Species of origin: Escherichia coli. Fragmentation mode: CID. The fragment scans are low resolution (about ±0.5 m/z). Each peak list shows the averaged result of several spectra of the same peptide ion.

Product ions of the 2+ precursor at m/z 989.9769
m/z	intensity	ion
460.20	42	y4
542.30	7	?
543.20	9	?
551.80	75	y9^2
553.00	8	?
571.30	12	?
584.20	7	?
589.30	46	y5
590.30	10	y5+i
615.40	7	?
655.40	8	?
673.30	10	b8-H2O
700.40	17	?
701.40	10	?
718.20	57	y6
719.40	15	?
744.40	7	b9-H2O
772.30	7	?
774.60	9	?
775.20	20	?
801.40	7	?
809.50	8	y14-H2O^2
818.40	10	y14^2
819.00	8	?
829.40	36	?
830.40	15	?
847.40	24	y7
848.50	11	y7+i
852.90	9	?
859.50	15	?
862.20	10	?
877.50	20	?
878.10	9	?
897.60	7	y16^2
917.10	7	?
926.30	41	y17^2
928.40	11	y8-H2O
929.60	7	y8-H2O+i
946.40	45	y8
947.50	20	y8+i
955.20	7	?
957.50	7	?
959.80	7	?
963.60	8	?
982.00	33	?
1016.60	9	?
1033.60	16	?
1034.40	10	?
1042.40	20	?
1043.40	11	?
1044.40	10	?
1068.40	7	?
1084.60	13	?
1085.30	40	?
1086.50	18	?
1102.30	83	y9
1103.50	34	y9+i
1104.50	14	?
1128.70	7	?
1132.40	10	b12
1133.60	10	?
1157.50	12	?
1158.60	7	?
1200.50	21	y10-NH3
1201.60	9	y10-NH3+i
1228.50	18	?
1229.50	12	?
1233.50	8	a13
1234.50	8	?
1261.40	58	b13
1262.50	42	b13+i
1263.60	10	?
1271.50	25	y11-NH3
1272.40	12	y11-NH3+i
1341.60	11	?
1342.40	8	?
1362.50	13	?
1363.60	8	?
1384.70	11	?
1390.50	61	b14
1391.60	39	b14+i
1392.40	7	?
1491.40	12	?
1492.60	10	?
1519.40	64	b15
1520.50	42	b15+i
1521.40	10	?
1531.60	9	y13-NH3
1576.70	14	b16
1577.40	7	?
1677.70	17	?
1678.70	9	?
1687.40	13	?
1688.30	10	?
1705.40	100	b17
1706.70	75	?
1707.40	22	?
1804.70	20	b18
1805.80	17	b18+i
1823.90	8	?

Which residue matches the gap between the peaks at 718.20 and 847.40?
gap=129.20; residue=glutamate (E); residue mass=129.04

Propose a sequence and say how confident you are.
- AGGASSFLADRVEEEGEVR (prob. 99%)